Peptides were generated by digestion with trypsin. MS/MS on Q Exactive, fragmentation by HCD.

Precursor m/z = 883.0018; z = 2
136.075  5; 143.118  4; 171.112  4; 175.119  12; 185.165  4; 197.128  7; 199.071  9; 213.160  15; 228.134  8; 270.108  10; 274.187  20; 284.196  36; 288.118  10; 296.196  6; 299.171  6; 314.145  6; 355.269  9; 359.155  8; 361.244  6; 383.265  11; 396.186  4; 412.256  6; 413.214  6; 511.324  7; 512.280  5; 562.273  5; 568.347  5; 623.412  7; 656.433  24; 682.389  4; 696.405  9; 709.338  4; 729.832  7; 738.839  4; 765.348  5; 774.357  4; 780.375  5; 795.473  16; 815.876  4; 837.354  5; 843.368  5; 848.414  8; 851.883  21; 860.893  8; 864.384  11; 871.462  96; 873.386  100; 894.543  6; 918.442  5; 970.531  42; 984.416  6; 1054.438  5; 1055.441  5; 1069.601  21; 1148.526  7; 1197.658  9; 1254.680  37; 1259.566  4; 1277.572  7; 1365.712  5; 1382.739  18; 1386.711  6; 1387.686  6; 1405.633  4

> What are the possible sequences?
VLAVQGQVVPATNVDVR - very high

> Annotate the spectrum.
871.462 y8+, 970.531 y9+, 1254.680 y12+, 284.196 b3+, 1069.601 y10+, 274.187 y2+, 1382.739 y13+, 795.473 b8+, 213.160 b2+, 175.119 y1+, 383.265 b4+, 696.405 b7+, 355.269 a4+, 1197.658 y11+, 228.134 int VQ, 197.128 int VP, 511.324 b5+, 894.543 b9+, 299.171 int AVQ, 412.256 int LAVQ, 314.145 int QGQ, 296.196 int VVP, 413.214 int VQGQ, 1365.712 y13-NH3+, 568.347 b6+, 185.165 a2+, 171.112 int AV, 143.118 int AV-CO

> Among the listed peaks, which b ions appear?
b2, b3, b4, b5, b6, b7, b8 and b9.

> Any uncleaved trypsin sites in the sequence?
None were missed.

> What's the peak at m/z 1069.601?
m/z: 1069.601 | Ion: y10+ | Description: the last 10 residues (VVPATNVDVR), charge 1+

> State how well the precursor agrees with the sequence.
We calculate m/z 883.0020, so the error is -0.2 ppm.